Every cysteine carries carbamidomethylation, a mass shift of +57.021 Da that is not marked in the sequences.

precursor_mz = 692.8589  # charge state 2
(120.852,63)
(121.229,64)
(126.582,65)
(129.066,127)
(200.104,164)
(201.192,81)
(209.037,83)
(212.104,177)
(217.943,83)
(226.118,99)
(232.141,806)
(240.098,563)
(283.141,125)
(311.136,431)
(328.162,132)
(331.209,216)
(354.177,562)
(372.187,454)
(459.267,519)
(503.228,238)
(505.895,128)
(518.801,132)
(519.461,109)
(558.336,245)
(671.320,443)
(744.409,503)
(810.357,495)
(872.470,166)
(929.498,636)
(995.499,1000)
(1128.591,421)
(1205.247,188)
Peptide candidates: {"QQAQGQWVQVGR": "99%"}
Modifications: none
Precursor error: +1.8 ppm
Explained intensity: 56%
Backbone bonds with an ion: 9 of 11
From protein: Copine-7 (CPNE7, Q9UBL6)
Neutral mass: 1383.703 Da
Order not fixed by the main ion series: G11-R12
Annotation: y2 232.141, y3 331.209, y4 459.267, y5 558.336, y6 744.409, y7 872.470, y8 929.498, y10 1128.591, b3 328.162, b2-NH3 240.098, b3-NH3 311.136, b7-NH3 810.357, internal QA 200.104

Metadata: Sample species: Homo sapiens. Fragmentation = HCD.